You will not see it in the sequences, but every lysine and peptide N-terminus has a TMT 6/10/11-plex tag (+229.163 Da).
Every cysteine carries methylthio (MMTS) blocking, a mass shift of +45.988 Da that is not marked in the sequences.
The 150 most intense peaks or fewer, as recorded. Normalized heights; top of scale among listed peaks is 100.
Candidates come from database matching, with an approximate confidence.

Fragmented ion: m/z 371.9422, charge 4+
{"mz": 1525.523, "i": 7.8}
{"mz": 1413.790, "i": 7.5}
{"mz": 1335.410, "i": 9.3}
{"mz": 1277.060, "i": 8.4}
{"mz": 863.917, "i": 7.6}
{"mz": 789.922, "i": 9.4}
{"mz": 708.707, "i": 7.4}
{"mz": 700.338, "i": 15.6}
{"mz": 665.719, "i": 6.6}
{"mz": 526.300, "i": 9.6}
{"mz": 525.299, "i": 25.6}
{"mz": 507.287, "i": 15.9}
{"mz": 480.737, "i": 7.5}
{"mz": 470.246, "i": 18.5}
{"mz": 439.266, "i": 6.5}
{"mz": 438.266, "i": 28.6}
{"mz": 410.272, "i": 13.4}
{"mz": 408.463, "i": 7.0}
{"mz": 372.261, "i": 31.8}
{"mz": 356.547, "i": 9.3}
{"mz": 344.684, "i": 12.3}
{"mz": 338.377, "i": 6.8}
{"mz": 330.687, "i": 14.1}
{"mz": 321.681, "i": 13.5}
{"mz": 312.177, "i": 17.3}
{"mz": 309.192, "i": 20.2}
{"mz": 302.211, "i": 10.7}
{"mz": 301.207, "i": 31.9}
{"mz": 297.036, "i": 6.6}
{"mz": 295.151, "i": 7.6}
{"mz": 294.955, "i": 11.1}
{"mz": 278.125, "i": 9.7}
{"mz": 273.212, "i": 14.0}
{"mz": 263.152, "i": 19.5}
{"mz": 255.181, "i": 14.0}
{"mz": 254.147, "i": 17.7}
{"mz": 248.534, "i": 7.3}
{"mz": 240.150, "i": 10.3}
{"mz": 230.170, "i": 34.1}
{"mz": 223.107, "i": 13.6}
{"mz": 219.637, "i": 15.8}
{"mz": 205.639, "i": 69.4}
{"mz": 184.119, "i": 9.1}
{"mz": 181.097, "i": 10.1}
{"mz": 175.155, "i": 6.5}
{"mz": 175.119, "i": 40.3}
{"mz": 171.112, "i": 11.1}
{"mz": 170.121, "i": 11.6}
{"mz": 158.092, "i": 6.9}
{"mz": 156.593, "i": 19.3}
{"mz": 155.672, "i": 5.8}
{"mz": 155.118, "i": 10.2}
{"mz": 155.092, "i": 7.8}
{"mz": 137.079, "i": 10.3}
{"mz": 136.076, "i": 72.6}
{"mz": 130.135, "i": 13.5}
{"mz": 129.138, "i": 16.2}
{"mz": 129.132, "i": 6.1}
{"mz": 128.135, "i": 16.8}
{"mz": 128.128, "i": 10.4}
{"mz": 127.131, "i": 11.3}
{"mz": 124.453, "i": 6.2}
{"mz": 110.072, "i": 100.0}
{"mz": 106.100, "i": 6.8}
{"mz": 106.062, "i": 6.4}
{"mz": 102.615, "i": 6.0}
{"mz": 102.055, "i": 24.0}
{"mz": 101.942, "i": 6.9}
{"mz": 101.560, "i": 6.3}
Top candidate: AHSYPTEGTHR
Match confidence: 0.99
Theoretical neutral mass: 1483.7371 Da | Error: +1.8 ppm | Share of listed intensity explained: 61% | Protein: NIF3-like protein 1 (NIF3L1, G1SZS0) | Position in protein: 158-168
Assignments:
  175.119 y1
  312.177 y2
  156.593 y2²⁺
  470.246 y4
  700.338 y6
  301.207 b1
  438.266 b2
  219.637 b2²⁺
  525.299 b3
  263.152 b3²⁺
  344.684 b4²⁺
  158.092 y1-NH3
  295.151 y2-NH3
  507.287 b3-H2O
  254.147 b3-H2O²⁺
  273.212 a1
  410.272 a2
  102.055 immonium E
  110.072 immonium H
  136.076 immonium Y
  230.170 intact tag
  127.131 reporter ion
  128.128 reporter ion
  128.135 reporter ion
  129.132 reporter ion
  129.138 reporter ion
  130.135 reporter ion
  137.079 immonium Y isotope
  302.211 b1 isotope
  439.266 b2 isotope
  526.300 b3 isotope

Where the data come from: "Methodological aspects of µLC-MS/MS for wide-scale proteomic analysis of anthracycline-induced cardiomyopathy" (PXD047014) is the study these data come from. Sample: Oryctolagus cuniculus. Experimental condition: strain: New Zealand White; material: left ventricular myocardium; tmt channels: daunorubicin-treated and saline control, 3 animals each. The protein sample was treated with trypsin for digestion. The instrument in this experiment was Q Exactive; ions were fragmented by HCD.